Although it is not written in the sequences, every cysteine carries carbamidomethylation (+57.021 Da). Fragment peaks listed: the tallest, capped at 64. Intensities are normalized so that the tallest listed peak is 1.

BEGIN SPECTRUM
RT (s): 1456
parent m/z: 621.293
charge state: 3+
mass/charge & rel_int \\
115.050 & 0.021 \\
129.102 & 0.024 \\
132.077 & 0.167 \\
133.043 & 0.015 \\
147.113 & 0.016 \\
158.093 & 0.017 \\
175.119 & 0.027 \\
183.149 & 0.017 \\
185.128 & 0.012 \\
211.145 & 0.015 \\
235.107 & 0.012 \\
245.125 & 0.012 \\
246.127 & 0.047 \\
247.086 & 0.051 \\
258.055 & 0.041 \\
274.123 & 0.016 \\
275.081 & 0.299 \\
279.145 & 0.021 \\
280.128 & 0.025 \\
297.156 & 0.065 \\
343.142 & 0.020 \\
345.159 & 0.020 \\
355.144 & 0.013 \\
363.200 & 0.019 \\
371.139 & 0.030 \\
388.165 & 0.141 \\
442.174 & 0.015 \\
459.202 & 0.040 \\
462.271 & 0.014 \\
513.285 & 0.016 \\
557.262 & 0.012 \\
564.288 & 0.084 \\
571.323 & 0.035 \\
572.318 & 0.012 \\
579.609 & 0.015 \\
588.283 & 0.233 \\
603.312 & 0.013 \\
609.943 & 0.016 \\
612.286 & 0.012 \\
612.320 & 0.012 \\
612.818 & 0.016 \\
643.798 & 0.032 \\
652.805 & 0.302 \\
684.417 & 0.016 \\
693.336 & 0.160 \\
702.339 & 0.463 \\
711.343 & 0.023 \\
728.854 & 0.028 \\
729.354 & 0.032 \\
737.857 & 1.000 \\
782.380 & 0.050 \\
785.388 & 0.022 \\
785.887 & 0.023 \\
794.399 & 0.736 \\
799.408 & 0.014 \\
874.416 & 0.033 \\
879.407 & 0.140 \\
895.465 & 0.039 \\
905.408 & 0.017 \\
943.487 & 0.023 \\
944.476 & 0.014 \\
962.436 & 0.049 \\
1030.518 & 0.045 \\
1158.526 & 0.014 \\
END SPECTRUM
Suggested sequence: NCLAVEGRGPDACVTSR
Assignment confidence: 0.99
PTMs: only the fixed ones | Elemental formula: C73H124N26O27S2 | Explained intensity: 79% | Cleavages seen: 12 of 16 | Measured neutral mass: 1860.857 Da | Residues the ladder does not order: G7-R8, P10-D11, A12-C13, T15-S16
Interpreted peaks:
| m/z | ion |
|---|---|
| 175.119 | y1 |
| 363.200 | y3 |
| 462.271 | y4 |
| 693.336 | y6 |
| 905.408 | y8 |
| 962.436 | y9 |
| 588.283 | y11++ |
| 652.805 | y12++ |
| 702.339 | y13++ |
| 737.857 | y14++ |
| 794.399 | y15++ |
| 874.416 | y16++ |
| 275.081 | b2 |
| 388.165 | b3 |
| 459.202 | b4 |
| 158.093 | y1-NH3 |
| 245.125 | y2-NH3 |
| 1158.526 | y11-NH3 |
| 643.798 | y12-H2O++ |
| 728.854 | y14-H2O++ |
| 785.388 | y15-H2O++ |
| 785.887 | y15-NH3++ |
| 258.055 | b2-NH3 |
| 371.139 | b3-NH3 |
| 442.174 | b4-NH3 |
| 247.086 | a2 |
| 185.128 | LA internal |
| 246.127 | CL-CO internal |
| 274.123 | CL internal |
| 345.159 | CLA internal |
| 133.043 | Imm-C(cam) |
| 729.354 | y14-H2O++ M+1 |

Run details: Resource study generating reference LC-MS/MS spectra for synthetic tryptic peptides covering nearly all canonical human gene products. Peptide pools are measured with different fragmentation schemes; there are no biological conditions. Sample details: run type: standard. MS/MS fragmentation: HCD. The sample consists of synthetic peptides.